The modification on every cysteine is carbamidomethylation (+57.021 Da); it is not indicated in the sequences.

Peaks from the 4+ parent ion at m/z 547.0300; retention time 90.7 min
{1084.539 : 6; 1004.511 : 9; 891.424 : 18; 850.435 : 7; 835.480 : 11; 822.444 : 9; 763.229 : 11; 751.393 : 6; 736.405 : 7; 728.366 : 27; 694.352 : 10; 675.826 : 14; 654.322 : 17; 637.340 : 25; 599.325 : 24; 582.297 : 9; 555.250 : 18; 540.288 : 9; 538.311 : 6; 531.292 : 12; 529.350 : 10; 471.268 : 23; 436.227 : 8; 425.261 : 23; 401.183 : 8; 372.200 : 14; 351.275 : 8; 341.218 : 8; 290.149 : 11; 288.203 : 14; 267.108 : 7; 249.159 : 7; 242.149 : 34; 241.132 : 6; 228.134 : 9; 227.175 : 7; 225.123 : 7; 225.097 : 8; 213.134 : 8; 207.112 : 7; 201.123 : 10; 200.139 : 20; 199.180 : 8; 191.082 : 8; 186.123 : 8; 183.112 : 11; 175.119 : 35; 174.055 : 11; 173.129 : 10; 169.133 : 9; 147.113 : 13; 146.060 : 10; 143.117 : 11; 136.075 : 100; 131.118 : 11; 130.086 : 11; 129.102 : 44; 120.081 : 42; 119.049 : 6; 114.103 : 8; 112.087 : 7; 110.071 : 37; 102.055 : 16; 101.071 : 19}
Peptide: (-17.03)-QTEGRVPVFSHEVVPDHLR, fairly confident, 90%
Mods: cyclisation to pyroglutamate on the N-terminus
Monoisotopic mass: 2184.1076 Da
Intensity explained: 34%
Backbone bonds with an ion: 11 of 18
Order taken from the database: Q1-R5, P7-V8, F9-S10, H11-E12
Labelled peaks:
120.081	immonium F
110.071	immonium H
175.119	y1
637.340	y5
425.261	y3
101.071	immonium Q
555.250	b5
654.322	b6
102.055	immonium E
675.826	b12^2+
288.203	y2
835.480	y7
822.444	a8
540.288	y4
213.134	y3^2+
112.087	immonium R-17
736.405	y6
850.435	b8
1084.539	b10

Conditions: Source organism: Homo sapiens. Recorded for this sample: strain: HUVEC (primary human umbilical vein endothelial cells); material: endothelial cells; treatment: interleukin 1-beta; extract: nuclear protein fraction; method: label-free DDA, Q Exactive. The protease here was trypsin. Ion dissociation was performed by HCD.